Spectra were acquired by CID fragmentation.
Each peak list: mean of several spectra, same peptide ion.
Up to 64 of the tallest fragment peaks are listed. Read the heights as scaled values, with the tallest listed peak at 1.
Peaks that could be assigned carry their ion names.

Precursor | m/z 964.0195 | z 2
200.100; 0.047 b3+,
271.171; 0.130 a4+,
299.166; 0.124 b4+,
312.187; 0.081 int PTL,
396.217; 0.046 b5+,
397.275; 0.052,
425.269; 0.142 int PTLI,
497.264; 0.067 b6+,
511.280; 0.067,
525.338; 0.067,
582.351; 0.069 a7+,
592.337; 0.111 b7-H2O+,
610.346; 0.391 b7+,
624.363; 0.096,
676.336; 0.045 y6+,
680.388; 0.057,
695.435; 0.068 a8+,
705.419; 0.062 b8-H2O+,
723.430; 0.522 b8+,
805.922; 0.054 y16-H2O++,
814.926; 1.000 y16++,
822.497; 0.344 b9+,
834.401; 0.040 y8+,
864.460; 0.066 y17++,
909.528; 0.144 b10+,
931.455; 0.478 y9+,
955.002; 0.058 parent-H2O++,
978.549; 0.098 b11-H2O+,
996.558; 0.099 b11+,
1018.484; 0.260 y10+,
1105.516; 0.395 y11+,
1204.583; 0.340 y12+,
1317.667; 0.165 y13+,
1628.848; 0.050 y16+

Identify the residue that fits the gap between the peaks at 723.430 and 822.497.
Here the gap is 99.067, a match for valine (V) with its residue mass of 99.068.

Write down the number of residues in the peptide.
Length: 20 residues.

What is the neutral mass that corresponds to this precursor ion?
The calculation (m/z − 1.00728) × 2 returns 1926.024 Da.

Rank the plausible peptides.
{"AGAVPTLIVSSPSAAEAVMR": "99%"}

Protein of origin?
Cytochrome P450 71C3 (CYP71C3, P93703), residues 98 to 117.

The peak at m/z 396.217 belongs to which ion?
m/z 396.217 is labelled b5+, which refers to the first 5 residues (AGAVP), charge 1+.

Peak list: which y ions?
y6, y8, y9, y10, y11, y12, y13, y16 and y17.

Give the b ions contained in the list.
b3, b4, b5, b6, b7, b8, b9, b10 and b11.